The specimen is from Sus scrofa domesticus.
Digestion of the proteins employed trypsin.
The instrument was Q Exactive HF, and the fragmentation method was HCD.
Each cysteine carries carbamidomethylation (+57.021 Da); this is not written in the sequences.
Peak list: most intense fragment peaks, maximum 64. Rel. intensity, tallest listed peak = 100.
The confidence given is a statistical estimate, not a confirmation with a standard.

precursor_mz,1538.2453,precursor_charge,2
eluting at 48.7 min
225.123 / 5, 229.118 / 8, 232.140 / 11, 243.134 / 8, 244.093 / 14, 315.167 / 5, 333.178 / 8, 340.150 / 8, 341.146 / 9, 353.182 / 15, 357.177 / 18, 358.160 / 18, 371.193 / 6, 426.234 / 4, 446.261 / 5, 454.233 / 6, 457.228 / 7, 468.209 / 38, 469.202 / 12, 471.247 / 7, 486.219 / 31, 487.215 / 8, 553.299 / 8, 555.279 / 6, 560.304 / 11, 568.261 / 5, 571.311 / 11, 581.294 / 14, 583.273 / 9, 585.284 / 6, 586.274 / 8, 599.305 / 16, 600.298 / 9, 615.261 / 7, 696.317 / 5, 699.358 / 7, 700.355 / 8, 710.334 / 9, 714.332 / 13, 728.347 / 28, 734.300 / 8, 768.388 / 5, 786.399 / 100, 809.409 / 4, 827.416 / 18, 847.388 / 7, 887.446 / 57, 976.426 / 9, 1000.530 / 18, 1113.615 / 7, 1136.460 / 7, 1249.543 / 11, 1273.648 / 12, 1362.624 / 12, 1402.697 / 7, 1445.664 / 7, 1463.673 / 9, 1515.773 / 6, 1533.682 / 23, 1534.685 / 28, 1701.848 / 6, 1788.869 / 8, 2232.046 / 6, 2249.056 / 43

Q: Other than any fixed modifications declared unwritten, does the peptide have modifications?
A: Modifications to report: none.

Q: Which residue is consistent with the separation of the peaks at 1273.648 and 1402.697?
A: Observed 129.049, residue mass 129.043, matched to glutamate (E).

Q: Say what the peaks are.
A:
- y7, 786.399
- y8, 887.446
- y20, 2249.056
- b4-H2O, 468.209
- b4, 486.219
- b6, 728.347
- y9, 1000.530
- b7, 827.416
- int. DIE, 358.160
- int. LQD, 357.177
- b5, 599.305
- b3-H2O, 353.182
- int. QD, 244.093
- b5-H2O, 581.294
- y11, 1273.648
- y5, 560.304
- a5, 571.311
- int. PEN, 341.146
- int. PENIE, 583.273
- b6-H2O, 710.334
- y16, 1788.869
- b2, 243.134
- int. DIE-H2O, 340.150
- a6, 700.355
- y3, 333.178
- int. DI, 229.118
- y12, 1402.697
- int. DIEV, 457.228
- y10, 1113.615
- y13, 1515.773
- b3, 371.193
- int. PENI, 454.233
- y20-NH3, 2232.046
- y15, 1701.848
- b2-H2O, 225.123
- y3-H2O, 315.167
- y4, 446.261
- y7-H2O, 768.388
- b7-H2O, 809.409

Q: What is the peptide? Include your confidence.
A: ELQDIEVPESFSGELECIITPENIEGK, 99%

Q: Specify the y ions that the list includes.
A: y3, y4, y5, y7, y8, y9, y10, y11, y12, y13, y15, y16 and y20.